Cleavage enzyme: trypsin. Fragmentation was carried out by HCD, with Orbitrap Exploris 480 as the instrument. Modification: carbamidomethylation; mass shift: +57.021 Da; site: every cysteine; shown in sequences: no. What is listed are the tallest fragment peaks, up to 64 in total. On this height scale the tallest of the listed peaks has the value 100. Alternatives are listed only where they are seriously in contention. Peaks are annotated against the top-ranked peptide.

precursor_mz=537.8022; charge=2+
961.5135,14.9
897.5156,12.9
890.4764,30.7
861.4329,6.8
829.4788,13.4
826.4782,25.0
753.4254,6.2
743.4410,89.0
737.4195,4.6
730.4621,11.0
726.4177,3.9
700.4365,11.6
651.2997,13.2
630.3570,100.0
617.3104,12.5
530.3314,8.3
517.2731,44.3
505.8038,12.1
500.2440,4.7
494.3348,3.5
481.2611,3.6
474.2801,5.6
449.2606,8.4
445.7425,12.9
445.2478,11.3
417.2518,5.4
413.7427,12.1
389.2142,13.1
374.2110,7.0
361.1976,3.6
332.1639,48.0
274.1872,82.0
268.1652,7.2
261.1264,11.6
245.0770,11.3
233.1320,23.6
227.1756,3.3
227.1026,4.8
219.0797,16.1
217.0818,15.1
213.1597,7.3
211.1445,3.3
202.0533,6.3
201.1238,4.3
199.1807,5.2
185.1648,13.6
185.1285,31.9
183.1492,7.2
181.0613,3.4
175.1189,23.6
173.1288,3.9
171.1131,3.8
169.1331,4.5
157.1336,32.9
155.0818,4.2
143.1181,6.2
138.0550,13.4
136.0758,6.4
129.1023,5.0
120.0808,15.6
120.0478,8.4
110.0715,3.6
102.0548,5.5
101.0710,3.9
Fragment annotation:
y1 175.1189
y2 274.1872
y3 389.2142
y4 517.2731
y5 630.3570
y6 743.4410
y7 890.4764
y7^2 445.7425
y8 961.5135
y8^2 481.2611
b2 185.1285
b3 332.1639
b4 445.2478
y4-17 500.2440
y6-17 726.4177
y7-64 826.4782
y7-64^2 413.7427
y8-64 897.5156
y8-64^2 449.2606
b3-64 268.1652
b5-64 494.3348
b7-64 737.4195
a2 157.1336
a4 417.2518
prec-64^2 505.8038
internal IL-28 199.1807
internal AM(ox) 219.0797
internal IL 227.1756
internal M(ox)I-28 233.1320
internal M(ox)I 261.1264
internal M(ox)IL 374.2110
Imm-Q 101.0710
Hits: {"LAM(ox)ILQDVR": 0.99}
Molecular formula: C46H83N13O14S; Calculated mass: 1073.5903 Da; Explained intensity: 74%; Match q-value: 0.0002; Order not shown by the fragments: none